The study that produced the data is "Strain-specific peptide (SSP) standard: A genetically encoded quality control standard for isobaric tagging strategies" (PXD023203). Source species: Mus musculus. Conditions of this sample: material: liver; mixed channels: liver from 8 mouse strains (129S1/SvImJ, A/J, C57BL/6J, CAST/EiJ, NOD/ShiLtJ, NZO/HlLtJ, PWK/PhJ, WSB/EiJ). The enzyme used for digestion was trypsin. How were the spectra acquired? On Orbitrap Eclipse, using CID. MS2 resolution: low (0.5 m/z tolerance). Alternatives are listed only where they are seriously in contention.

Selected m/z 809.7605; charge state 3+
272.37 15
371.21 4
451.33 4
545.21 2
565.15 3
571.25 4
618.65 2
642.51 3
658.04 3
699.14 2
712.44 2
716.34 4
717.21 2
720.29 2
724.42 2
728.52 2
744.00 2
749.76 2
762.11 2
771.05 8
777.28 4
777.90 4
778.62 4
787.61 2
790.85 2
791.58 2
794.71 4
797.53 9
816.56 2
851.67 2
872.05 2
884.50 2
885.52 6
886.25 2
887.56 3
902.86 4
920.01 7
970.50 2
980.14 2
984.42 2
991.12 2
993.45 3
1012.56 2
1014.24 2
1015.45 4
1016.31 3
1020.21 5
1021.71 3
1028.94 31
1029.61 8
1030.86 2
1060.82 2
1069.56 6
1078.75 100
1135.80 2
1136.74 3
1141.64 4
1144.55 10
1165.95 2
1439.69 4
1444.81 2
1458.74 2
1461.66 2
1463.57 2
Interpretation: (tmtpro)-PAQEADVEPVVTAGTSEAVPR
Conf.: highly likely
Modifications: a TMTpro tag on the N-terminus | Intensity explained: 57% | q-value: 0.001 | Order not fixed by the main ion series: P1-V7, P9-V11, A13-T15, P20-R21
Fragment annotation:
y3	371.21
y5	571.25
y13^2	642.51
b11^2	720.29
b12^2	771.05
b13-H2O^2	797.53
b15^2	885.52
b16-H2O^2	920.01
b17^2	993.45
b7	1015.45
b7+i	1016.31
b18^2	1028.94
b19^2	1078.75
b8	1144.55
b11	1439.69